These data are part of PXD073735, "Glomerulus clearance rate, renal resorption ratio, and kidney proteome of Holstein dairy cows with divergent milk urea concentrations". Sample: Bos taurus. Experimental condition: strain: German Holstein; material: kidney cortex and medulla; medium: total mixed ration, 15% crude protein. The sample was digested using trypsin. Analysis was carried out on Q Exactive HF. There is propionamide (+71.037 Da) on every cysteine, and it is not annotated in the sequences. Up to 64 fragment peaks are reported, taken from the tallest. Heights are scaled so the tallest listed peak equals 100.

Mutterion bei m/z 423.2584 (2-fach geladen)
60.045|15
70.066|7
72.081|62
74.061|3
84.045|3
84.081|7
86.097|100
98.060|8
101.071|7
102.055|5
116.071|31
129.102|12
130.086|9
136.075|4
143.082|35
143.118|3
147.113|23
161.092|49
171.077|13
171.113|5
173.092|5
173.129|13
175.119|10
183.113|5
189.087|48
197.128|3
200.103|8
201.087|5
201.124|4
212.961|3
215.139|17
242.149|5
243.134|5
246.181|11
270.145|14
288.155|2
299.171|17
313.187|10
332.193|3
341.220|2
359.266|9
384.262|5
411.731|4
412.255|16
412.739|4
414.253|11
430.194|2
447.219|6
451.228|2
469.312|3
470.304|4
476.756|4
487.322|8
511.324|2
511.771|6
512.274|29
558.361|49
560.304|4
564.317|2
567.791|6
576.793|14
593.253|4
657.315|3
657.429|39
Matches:
1. STVAQLVK | 99%
Modified residues: none
Molecular formula: C37H68N10O12
Calculated mass: 844.5018 Da
Matched intensity: 71%
Bond coverage: 6 of 7
Protein match: ATP synthase F(1) complex subunit alpha, mitochondrial (ATP5F1A, P19483)
Position in protein: 254-261
Measured neutral mass: 844.502 Da
Assigned peaks: y1 = 147.113; y2 = 246.181; y3 = 359.266; y4 = 487.322; y5 = 558.361; y6 = 657.429; b2 = 189.087; b3 = 288.155; y1-H2O = 129.102; y1-NH3 = 130.086; y4-H2O = 469.312; b2-H2O = 171.077; b3-H2O = 270.145; a1 = 60.045; a2 = 161.092; prec-H2O++ = 414.253; int(VA-CO) = 143.118; int(VA) = 171.113; int(TV-CO) = 173.129; int(TV-H2O) = 183.113; int(AQ) = 200.103; int(TV) = 201.124; int(QL) = 242.149; int(VAQ) = 299.171; int(AQL) = 313.187; int(QLV) = 341.220; int(VAQL) = 412.255; imm. V = 72.081; imm. T = 74.061; imm. Q-NH3 = 84.045; imm. K-NH3 = 84.081; imm. L/I = 86.097; imm. Q = 101.071